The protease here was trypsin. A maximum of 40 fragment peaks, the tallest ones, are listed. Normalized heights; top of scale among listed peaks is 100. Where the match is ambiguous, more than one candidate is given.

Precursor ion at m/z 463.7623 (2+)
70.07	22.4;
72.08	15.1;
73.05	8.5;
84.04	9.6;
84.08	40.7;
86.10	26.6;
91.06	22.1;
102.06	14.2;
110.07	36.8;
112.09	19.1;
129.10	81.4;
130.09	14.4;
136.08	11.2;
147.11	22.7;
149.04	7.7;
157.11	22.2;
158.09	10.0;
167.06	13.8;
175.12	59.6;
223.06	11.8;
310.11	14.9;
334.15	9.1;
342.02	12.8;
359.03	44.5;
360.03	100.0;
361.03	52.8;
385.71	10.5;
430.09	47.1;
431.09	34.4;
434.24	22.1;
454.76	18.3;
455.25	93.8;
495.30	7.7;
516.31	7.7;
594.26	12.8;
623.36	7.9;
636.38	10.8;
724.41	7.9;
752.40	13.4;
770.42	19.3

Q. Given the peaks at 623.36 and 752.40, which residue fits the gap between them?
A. Gap: 129.04 | Match: glutamate (E) | Residue mass: 129.04

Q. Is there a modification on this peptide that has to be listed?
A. Negative.

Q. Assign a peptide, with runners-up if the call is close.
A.
  RPQIQER 0.95

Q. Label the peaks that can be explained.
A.
m/z 175.12: y(1) +R
m/z 770.42: y(6)
m/z 385.71: y(6)^2
m/z 495.30: b(4)
m/z 623.36: b(5) +Q
m/z 752.40: b(6) +E
m/z 157.11: y(1)-18
m/z 158.09: y(1)-17
m/z 724.41: a(6)
m/z 454.76: precursor-18^2
m/z 455.25: precursor-17^2
m/z 70.07: imm P
m/z 84.04: imm E-18
m/z 86.10: imm L/I
m/z 102.06: imm E
m/z 112.09: imm R-17

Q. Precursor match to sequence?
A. Expected m/z 463.7620; deviation +0.7 ppm.

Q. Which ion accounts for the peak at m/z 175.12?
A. m/z 175.12 is labelled y(1), which refers to the last residue (R), charge 1+.

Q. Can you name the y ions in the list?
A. y1 and y6.

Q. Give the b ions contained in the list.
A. b4, b5 and b6.